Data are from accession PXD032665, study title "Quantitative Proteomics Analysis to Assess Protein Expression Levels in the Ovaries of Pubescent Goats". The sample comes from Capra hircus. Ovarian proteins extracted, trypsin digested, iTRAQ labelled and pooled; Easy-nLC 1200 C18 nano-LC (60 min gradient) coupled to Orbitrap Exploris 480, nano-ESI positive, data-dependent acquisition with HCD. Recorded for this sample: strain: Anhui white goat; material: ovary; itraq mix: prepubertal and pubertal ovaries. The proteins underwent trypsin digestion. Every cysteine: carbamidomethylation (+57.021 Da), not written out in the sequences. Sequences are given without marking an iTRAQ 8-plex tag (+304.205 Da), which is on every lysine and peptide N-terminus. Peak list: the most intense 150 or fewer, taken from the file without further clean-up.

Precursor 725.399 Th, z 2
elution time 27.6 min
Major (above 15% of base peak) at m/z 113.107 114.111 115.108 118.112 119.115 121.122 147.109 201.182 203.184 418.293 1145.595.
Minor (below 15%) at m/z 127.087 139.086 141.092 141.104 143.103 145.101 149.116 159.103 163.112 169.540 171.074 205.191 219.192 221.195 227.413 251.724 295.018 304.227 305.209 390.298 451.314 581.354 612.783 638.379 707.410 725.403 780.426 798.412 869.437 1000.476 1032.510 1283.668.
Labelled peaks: 451.314 is y1 +K, 869.437 is y5, 1032.510 is y6 +Y, 418.293 is b1 +L, 581.354 is b2 +Y, 638.379 is b3 +G, 798.412 is b4 +C, 390.298 is a1, 305.209 is cleaved tag, 113.107 is reporter ion, 114.111 is reporter ion, 115.108 is reporter ion, 118.112 is reporter ion, 119.115 is reporter ion, 121.122 is reporter ion
Assignment: LYGCSNK (prob. 95%)
Elemental formula: C49[13C]14H104N16[15N]2O18S
Calculated monoisotopic mass: 1448.7907 Da
Backbone bonds with an ion: 5 of 6